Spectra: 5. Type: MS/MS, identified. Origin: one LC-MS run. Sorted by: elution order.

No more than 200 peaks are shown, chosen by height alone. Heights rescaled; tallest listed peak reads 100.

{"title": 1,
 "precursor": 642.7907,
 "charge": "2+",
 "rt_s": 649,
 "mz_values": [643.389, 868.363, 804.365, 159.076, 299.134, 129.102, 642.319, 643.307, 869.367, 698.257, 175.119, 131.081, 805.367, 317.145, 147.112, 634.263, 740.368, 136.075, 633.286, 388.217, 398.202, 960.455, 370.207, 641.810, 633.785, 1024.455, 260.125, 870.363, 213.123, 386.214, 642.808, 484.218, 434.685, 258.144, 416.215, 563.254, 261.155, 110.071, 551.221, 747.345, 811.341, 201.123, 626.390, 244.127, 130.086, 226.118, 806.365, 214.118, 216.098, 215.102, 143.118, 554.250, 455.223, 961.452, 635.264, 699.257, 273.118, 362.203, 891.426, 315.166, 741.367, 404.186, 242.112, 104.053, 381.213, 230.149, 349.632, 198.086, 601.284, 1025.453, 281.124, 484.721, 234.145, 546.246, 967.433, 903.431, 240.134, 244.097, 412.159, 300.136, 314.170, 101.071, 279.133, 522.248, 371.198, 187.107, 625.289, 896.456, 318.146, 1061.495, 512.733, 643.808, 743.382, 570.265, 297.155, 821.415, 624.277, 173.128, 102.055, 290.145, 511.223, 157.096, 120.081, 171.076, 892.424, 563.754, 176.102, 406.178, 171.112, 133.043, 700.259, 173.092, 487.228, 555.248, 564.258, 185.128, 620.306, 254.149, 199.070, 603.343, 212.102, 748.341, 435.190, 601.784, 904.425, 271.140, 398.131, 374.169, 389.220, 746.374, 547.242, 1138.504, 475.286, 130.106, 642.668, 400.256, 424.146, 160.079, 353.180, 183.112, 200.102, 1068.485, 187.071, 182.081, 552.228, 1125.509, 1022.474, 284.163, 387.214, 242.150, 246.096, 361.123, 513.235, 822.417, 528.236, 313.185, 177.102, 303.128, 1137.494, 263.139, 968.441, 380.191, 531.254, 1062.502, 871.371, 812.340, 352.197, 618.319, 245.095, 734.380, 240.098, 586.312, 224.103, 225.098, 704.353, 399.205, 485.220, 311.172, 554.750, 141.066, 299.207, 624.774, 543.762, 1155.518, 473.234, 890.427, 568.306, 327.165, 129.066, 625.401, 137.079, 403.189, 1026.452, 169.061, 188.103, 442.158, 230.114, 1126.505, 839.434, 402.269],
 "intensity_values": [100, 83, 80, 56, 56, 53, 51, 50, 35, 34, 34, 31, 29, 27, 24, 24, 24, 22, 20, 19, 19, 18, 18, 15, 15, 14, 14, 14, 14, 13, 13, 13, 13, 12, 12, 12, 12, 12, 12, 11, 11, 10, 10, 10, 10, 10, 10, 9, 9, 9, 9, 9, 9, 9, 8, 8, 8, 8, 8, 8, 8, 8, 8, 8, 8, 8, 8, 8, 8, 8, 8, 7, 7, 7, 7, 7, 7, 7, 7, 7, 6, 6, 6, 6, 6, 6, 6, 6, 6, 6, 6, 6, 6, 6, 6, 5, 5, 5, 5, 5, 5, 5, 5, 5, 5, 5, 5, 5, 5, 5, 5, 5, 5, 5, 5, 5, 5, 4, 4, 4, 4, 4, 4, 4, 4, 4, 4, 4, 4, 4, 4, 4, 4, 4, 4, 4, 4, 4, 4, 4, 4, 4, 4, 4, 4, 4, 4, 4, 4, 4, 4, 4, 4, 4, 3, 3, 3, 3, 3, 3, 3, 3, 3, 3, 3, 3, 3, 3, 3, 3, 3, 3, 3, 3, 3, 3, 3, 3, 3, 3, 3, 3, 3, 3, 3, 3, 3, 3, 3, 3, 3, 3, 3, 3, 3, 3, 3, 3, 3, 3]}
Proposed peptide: QSSC[+57.0215]SMQLTNK via the M+1 peak (confidence 90%)
Fragment assignments: 101.071 -> a1, 104.053 -> Imm-M, 129.102 -> y1-H2O, 130.086 -> y1-NH3, 130.106 -> y1-H2O 13C, 133.043 -> Imm-C(cam), 147.112 -> y1, 188.103 -> a2, 198.086 -> b2-H2O, 199.070 -> b2-NH3, 216.098 -> b2, 244.127 -> y2-NH3, 261.155 -> y2, 303.128 -> b3, 362.203 -> y3, 475.286 -> y4, 586.312 -> y5-NH3, 603.343 -> y5, 633.286 -> precursor-H2O²⁺, 633.785 -> precursor-H2O²⁺ 13C, 734.380 -> y6, 821.415 -> y7, 822.417 -> y7 13C, 1068.485 -> y9, 1137.494 -> y10-H2O, 1138.504 -> y10-H2O 13C, 1155.518 -> y10

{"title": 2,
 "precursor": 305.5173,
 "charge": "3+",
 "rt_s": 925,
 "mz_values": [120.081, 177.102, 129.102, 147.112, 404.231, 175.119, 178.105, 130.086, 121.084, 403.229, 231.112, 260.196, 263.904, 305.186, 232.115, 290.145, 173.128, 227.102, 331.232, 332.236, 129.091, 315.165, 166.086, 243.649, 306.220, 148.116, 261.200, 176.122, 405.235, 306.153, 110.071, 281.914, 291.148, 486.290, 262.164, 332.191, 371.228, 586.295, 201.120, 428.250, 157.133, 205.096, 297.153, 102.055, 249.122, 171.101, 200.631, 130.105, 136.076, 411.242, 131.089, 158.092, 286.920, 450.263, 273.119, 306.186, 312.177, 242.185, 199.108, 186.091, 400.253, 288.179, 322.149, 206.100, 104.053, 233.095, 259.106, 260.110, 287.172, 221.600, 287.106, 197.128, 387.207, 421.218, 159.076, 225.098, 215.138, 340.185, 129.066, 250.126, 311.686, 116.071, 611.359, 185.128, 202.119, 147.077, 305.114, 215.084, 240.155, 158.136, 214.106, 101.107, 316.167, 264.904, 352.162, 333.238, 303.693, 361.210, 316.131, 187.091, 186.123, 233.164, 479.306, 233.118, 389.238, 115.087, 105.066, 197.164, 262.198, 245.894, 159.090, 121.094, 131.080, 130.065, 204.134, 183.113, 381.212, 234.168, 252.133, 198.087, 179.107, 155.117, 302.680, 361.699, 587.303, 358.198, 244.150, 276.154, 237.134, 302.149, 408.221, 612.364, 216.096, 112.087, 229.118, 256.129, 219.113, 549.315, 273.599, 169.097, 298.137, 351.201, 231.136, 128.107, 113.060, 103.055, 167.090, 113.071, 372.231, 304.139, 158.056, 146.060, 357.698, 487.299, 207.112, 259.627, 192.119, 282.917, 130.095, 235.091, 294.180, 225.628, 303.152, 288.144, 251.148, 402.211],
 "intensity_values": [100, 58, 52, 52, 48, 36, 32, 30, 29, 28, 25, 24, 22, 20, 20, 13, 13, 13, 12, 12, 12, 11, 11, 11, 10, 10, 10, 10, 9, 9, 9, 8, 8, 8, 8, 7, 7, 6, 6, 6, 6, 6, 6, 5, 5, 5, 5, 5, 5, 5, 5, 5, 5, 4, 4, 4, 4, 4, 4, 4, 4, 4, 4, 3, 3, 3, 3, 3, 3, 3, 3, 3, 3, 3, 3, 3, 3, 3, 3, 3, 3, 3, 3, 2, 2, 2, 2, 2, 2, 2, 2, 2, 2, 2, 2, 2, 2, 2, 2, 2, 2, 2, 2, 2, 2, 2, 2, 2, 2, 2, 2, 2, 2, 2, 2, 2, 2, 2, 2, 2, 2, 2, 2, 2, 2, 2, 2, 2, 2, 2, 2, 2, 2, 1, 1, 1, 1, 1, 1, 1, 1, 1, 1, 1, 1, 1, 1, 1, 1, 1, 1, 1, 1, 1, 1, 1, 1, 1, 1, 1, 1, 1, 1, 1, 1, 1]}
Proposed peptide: KGEIPELK via the M+1 peak (confidence 99%)
Fragment assignments: 101.107 -> a1, 102.055 -> Imm-E, 129.102 -> y1-H2O, 130.086 -> y1-NH3, 147.112 -> y1, 148.116 -> y1 13C, 169.097 -> b2-NH3, 186.123 -> b2, 242.185 -> y2-H2O, 243.649 -> y4²⁺, 244.150 -> y4²⁺ 13C, 260.196 -> y2, 261.200 -> y2 13C, 287.172 -> a3, 297.153 -> b3-H2O, 298.137 -> b3-NH3, 315.165 -> b3, 316.167 -> b3 13C, 371.228 -> y3-H2O, 372.231 -> y3-H2O 13C, 389.238 -> y3, 400.253 -> a4, 428.250 -> b4, 486.290 -> y4

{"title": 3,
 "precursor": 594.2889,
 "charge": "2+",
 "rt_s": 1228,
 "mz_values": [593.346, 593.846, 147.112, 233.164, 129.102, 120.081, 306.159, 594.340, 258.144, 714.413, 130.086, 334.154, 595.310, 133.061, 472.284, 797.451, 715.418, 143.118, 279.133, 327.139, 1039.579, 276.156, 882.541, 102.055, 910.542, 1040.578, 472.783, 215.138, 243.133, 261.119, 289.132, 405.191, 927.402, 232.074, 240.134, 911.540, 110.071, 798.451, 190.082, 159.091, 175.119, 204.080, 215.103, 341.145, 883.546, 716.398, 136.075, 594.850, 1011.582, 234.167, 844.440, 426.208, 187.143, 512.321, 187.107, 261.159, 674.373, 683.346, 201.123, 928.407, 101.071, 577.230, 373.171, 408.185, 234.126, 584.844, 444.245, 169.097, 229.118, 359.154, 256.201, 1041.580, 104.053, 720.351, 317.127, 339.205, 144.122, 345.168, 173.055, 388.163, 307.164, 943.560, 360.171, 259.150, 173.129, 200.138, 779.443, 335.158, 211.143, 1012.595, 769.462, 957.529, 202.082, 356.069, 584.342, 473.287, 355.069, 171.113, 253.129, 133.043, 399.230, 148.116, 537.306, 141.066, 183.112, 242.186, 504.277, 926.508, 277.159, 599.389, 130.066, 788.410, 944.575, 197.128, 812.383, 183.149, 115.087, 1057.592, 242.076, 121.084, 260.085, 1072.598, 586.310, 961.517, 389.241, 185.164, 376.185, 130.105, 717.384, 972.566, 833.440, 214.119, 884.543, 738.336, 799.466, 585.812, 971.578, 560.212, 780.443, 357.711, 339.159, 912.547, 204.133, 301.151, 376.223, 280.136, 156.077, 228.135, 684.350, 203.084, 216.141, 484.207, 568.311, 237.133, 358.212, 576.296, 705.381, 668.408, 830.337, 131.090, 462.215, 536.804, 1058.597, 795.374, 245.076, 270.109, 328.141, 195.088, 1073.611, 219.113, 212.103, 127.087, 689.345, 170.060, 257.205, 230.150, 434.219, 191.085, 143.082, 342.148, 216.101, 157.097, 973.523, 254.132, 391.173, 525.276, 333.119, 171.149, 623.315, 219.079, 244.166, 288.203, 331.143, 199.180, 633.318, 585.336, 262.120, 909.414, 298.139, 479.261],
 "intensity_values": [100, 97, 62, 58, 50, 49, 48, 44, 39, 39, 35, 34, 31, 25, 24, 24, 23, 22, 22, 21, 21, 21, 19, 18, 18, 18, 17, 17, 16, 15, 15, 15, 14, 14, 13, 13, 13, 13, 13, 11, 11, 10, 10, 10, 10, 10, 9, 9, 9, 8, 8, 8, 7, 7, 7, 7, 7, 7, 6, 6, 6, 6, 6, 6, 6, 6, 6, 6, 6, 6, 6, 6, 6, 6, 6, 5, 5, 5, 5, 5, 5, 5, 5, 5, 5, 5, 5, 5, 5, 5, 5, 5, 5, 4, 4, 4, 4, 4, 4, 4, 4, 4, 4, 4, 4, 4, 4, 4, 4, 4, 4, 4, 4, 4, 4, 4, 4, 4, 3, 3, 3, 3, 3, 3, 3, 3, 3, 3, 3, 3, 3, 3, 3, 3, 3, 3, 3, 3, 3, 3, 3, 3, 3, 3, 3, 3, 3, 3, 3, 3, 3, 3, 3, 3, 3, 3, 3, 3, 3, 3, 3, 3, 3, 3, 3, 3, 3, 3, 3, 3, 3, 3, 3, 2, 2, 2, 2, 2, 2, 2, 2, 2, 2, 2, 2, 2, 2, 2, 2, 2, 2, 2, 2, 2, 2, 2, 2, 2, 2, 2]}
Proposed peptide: FIDEGTVVHGN (confidence 90%)
Fragment assignments: 102.055 -> Imm-E, 110.071 -> Imm-H, 120.081 -> Imm-F, 121.084 -> Imm-F 13C, 133.061 -> y1, 173.055 -> y2-NH3, 190.082 -> y2, 191.085 -> y2 13C, 233.164 -> a2, 234.167 -> a2 13C, 261.159 -> b2, 327.139 -> y3, 328.141 -> y3 13C, 376.185 -> b3, 426.208 -> y4, 525.276 -> y5, 683.346 -> y7, 684.350 -> y7 13C, 812.383 -> y8

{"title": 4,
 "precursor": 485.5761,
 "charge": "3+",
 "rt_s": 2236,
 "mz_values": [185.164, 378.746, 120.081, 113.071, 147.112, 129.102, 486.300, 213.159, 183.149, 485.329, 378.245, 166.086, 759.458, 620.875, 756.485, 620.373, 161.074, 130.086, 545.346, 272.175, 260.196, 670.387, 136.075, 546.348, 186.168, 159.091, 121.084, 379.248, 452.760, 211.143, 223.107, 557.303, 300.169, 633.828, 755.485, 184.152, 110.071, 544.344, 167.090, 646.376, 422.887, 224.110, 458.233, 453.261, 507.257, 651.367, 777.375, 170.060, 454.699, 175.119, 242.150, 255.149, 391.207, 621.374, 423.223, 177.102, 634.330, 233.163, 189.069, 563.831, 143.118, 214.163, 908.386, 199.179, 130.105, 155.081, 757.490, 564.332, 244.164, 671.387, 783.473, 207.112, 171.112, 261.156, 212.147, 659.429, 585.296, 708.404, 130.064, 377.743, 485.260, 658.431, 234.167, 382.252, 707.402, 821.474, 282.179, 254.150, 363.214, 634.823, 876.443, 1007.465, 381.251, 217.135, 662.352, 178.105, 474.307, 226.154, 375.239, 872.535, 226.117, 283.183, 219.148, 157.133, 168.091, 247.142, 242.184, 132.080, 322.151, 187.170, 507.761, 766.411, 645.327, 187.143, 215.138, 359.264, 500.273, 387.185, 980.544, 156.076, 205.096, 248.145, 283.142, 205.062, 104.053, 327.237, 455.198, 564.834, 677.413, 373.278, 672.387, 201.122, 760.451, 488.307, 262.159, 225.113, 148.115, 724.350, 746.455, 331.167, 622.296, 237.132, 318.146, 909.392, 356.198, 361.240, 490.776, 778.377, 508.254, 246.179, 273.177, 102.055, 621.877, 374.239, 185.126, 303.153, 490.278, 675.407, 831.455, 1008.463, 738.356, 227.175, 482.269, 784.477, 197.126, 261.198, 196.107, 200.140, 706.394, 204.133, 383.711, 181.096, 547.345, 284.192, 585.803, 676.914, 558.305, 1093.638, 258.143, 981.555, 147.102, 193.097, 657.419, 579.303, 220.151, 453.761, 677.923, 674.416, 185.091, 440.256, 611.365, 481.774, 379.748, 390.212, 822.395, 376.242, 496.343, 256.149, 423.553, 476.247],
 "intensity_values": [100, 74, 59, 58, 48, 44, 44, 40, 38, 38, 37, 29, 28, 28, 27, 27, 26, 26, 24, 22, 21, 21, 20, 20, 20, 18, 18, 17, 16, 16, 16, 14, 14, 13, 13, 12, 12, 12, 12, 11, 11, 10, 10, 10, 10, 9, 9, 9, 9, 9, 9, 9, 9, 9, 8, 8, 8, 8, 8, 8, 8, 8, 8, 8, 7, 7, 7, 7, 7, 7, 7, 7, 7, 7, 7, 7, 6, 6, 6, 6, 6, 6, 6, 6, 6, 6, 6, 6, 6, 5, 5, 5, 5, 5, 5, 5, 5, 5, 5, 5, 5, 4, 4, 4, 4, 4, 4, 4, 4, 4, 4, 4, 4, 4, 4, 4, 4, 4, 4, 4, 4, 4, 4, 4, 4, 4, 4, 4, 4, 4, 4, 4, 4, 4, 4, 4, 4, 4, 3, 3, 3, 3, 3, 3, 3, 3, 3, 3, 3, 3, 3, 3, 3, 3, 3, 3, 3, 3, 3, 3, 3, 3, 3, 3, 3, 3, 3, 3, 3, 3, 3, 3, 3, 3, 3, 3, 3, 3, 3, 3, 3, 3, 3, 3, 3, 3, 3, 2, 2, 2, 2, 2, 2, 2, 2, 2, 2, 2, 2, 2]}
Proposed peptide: GMPGVHVDGMDVLK (confidence 90%)
Fragment assignments: 104.053 -> Imm-M, 110.071 -> Imm-H, 129.102 -> y1-H2O, 130.086 -> y1-NH3, 130.105 -> y1-H2O 13C, 147.112 -> y1, 148.115 -> y1 13C, 161.074 -> a2, 189.069 -> b2, 242.184 -> y2-H2O, 260.196 -> y2, 261.198 -> y2 13C, 359.264 -> y3, 422.887 -> y12³⁺, 423.223 -> y12³⁺ 13C, 507.257 -> y9²⁺, 507.761 -> y9²⁺ 13C, 585.296 -> y11²⁺, 585.803 -> y11²⁺ 13C, 633.828 -> y12²⁺, 634.330 -> y12²⁺ 13C, 645.327 -> y6-NH3, 662.352 -> y6, 777.375 -> y7, 778.377 -> y7 13C, 876.443 -> y8

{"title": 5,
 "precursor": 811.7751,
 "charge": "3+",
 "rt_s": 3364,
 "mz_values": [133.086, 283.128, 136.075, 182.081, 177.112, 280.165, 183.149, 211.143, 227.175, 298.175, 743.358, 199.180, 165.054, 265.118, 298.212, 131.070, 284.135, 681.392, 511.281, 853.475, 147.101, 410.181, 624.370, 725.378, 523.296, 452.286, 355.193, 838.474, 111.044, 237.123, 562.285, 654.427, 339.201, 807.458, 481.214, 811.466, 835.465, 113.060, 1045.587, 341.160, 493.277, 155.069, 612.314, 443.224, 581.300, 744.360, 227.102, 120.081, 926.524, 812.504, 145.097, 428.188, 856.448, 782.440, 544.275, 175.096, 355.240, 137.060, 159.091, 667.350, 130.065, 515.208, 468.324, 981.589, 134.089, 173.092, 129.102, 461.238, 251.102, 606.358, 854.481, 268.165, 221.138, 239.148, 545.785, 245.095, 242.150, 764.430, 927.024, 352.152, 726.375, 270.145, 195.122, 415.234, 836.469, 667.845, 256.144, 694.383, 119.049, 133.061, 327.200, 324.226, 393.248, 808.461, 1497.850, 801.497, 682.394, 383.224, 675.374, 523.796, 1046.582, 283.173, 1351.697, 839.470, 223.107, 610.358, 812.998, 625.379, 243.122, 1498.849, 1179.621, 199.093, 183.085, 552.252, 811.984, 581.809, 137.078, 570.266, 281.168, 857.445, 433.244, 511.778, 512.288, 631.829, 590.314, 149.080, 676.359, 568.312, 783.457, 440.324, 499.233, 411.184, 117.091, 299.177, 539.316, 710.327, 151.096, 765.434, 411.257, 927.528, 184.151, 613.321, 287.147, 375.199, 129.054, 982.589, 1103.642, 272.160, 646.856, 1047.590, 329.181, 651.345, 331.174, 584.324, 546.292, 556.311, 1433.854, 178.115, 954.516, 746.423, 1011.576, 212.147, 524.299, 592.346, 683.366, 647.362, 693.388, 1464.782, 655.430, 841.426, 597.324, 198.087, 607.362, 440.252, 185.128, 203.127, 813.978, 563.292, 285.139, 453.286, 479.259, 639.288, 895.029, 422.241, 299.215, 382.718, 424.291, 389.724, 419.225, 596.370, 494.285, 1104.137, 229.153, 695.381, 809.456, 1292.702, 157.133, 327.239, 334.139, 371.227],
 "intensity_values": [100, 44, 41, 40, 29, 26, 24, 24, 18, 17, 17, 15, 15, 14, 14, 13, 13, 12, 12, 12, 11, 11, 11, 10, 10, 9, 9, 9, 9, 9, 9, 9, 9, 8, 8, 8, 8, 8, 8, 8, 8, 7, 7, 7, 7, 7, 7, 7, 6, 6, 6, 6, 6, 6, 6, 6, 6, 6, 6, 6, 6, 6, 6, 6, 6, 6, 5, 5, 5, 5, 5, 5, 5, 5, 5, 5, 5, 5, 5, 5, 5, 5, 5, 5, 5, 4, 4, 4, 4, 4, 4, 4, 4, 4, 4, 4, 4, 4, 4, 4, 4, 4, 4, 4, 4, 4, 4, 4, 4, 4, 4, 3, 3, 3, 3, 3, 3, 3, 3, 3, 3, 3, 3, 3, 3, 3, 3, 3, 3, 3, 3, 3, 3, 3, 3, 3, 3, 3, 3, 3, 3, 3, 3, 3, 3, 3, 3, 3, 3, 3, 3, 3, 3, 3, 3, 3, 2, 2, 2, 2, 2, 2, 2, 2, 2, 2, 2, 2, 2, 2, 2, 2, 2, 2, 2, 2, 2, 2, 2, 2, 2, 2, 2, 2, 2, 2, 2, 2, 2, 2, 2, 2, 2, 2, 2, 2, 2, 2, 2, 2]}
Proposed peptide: TAPLGAISAAPWGSALILPISYTY (confidence 99%)
Fragment assignments: 136.075 -> Imm-Y, 137.078 -> Imm-Y 13C, 145.097 -> a2, 159.091 -> Imm-W, 173.092 -> b2, 182.081 -> y1, 183.085 -> y1 13C, 242.150 -> a3, 265.118 -> y2-H2O, 268.165 -> internal PLG, 270.145 -> b3, 272.160 -> internal AIS, 280.165 -> internal PIS-H2O, 281.168 -> internal PIS-H2O 13C, 283.128 -> y2, 298.175 -> internal PIS, 298.212 -> internal ALI, 299.177 -> internal PIS 13C, 299.215 -> internal ALI 13C, 324.226 -> internal ILP, 329.181 -> internal GAIS, 334.139 -> internal SYT-H2O, 339.201 -> internal APLG, 341.160 -> internal PWG, 352.152 -> internal SYT, 383.224 -> b4, 411.257 -> internal LPIS, 422.241 -> b5-H2O, 428.188 -> internal PWGS, 440.252 -> b5, 452.286 -> internal PLGAI, 453.286 -> internal PLGAI 13C, 461.238 -> internal PISY, 493.277 -> b6-H2O, 494.285 -> b6-H2O 13C, 511.281 -> b6, 512.288 -> b6 13C, 515.208 -> y4-H2O, 539.316 -> internal PLGAIS, 562.285 -> internal PISYT, 563.292 -> internal PISYT 13C, 606.358 -> b7-H2O, 607.362 -> b7-H2O 13C, 612.314 -> internal PWGSAL, 613.321 -> internal PWGSAL 13C, 624.370 -> b7, 625.379 -> b7 13C, 693.388 -> b8-H2O, 743.358 -> y6, 744.360 -> y6 13C, 764.430 -> b9-H2O, 765.434 -> b9-H2O 13C, 782.440 -> b9, 835.465 -> b10-H2O, 836.469 -> b10-H2O 13C, 853.475 -> b10, 854.481 -> b10 13C, 856.448 -> y7, 857.445 -> y7 13C, 1351.697 -> b15, 1464.782 -> b16

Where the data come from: The sample was prepared from Arabidopsis thaliana. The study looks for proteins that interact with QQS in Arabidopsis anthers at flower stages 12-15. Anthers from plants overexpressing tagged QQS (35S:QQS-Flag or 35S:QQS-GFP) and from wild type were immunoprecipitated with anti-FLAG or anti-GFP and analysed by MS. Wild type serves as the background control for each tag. Sample details: material: anthers; time: flower stage 12-15; genotype: wild type; extract: anti-FLAG immunoprecipitation. Digest: trypsin. MS2 spectra: HCD, acquired on LTQ.